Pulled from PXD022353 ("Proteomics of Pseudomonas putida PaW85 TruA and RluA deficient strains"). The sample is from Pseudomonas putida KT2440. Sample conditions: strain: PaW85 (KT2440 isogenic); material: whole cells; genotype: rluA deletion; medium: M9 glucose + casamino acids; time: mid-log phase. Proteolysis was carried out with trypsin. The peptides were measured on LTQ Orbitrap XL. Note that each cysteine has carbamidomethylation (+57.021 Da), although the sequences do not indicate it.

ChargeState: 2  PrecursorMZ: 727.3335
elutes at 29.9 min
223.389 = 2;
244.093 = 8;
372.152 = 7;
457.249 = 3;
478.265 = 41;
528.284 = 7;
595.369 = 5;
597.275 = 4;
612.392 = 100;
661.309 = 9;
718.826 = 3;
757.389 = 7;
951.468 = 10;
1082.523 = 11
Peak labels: 457.249 -> y4 | 528.284 -> y5 | 757.389 -> y7 | 951.468 -> y9 | 1082.523 -> y10 | 244.093 -> b2 | 372.152 -> b3 | 597.275 -> y11-NH3^2 | 661.309 -> y12-NH3^2 | 718.826 -> parent-NH3^2
Best hit: DQQMGHTQAGPQR [0.99]
Modified residues: none | Elemental formula: C57H92N22O21S | Calculated mass: 1452.6528 Da | Precursor mass error: -0.2 ppm | Intensity explained: 32% | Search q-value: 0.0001 | Protein: DNA replication and repair protein RecF (recF, Q88RW7) | Species: Pseudomonas putida | Neutral mass: 1452.652 Da